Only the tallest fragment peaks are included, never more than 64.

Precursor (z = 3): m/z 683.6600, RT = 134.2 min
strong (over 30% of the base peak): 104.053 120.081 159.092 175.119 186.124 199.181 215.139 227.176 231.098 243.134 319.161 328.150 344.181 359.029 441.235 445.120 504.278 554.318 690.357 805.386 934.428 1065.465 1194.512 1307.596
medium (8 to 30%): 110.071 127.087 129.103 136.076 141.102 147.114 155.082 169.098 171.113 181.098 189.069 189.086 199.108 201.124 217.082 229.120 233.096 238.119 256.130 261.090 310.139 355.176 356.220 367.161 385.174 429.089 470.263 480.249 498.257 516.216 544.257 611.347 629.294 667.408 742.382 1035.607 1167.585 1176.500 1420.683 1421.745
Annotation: 104.053 is imm. M, 127.087 is int. GP-CO, 129.103 is y1-H2O, 147.114 is y1, 155.082 is int. GP, 159.092 is imm. W, 171.113 is int. PT-CO, 181.098 is int. PT-H2O, 189.069 is b2, 199.108 is int. PT, 199.181 is int. LL-CO, 215.139 is int. EL-CO, 227.176 is int. LL, 231.098 is int. TE, 233.096 is int. EM-CO, 238.119 is int. GPT-H2O, 243.134 is int. EL, 256.130 is int. GPT, 261.090 is int. EM, 310.139 is int. PTE-H2O, 319.161 is y3, 328.150 is int. PTE, 344.181 is int. TEL, 356.220 is int. ELL, 385.174 is int. GPTE, 441.235 is int. PTEL, 504.278 is y4, 516.216 is b5, 544.257 is int. DWK[+57.0215]G, 554.318 is int. PTELL, 629.294 is b6, 667.408 is int. PTELLI, 690.357 is y5, 742.382 is b7, 805.386 is y6, 934.428 is y7, 1065.465 is y8, 1176.500 is y9-H2O, 1194.512 is y9, 1307.596 is y10, 1420.683 is y11
Call: MGPTELLIEMEDWK[+57.0215]GDK (confidence 0.75)
Measured neutral mass: 2047.958 Da

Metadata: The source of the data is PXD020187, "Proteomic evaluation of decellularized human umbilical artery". This one is from Homo sapiens. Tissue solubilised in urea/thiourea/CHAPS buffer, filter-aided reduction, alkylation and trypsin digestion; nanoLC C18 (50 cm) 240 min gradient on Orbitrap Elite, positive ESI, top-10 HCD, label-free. Sample conditions: material: umbilical artery; treatment: decellularized (CHAPS then SDS detergent). Proteins were digested with trypsin. Method used for fragmentation: HCD.